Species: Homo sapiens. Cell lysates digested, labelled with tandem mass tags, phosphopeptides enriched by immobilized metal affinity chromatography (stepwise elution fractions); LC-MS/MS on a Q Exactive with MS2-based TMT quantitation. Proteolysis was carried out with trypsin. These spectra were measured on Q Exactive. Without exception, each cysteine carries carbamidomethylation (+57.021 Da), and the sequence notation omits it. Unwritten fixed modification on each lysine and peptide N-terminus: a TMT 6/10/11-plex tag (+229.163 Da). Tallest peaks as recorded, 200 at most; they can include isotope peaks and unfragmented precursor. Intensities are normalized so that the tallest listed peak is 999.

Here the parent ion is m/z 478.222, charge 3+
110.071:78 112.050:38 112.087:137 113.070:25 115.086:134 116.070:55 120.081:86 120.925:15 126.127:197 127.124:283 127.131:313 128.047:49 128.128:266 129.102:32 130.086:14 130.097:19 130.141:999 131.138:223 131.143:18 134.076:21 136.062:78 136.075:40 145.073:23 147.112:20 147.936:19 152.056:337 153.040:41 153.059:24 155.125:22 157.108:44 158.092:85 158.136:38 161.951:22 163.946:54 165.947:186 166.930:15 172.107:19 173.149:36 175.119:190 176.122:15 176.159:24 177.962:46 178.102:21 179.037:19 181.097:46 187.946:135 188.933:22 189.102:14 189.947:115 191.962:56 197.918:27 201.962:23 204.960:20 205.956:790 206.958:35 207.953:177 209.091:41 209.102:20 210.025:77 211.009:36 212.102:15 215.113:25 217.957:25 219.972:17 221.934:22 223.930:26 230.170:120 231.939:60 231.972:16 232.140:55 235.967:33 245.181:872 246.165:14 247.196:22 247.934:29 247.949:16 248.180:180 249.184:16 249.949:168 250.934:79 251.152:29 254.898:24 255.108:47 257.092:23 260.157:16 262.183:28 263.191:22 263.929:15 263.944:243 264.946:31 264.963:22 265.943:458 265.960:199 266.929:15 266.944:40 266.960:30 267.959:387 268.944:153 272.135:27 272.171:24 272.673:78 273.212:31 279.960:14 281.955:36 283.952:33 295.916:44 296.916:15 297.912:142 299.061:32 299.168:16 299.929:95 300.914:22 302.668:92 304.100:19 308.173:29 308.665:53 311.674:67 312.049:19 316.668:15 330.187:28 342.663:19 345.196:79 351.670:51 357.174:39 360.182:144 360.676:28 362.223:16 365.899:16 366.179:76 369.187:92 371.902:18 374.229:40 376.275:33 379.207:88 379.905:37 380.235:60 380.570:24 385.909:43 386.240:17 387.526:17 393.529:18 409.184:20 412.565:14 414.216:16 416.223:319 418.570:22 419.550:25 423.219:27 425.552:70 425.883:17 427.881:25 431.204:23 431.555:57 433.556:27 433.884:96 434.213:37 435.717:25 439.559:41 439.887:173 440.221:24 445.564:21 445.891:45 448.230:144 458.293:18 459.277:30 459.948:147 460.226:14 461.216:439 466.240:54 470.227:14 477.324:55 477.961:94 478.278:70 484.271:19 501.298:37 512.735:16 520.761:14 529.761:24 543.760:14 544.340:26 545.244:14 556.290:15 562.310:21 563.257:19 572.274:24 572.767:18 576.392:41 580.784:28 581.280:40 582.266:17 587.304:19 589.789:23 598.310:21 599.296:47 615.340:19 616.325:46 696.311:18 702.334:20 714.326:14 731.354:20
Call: DRDDRS(+79.97)FGR
Confidence: high
Molecular formula: C52[13C]4H91N19[15N]O22P; Explained intensity: 28%; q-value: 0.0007; Protein: Eukaryotic translation initiation factor 4B (EIF4B, P23588); Protein's organism: Homo sapiens; Observed mass: 1431.644 Da; Order not fixed by the main ion series: R5-S6
What each peak is:
130.141 tag reporter
127.131 tag reporter
127.124 tag reporter
128.128 tag reporter
131.138 tag reporter
126.127 tag reporter
175.119 y1
360.182 y6-H3PO4²⁺
448.230 y4-H3PO4
112.087 imm(R-NH3)
230.170 cleaved tag
302.668 y5-H3PO4²⁺
379.207 y3
120.081 imm(F)
158.092 y1-NH3
345.196 b1
366.179 b4²⁺
232.140 y2
308.665 b3²⁺
599.296 b3-NH3
616.325 b3
157.108 y1-H2O
357.174 b4-H2O²⁺
501.298 b2
251.152 b2²⁺
580.784 b8-H3PO4²⁺
215.113 y2-NH3
435.717 b5-NH3²⁺
598.310 b3-H2O
445.564 precursor-H3PO4³⁺
731.354 b4
484.271 b2-NH3
131.143 tag reporter
176.122 y1 M+1
714.326 b4-NH3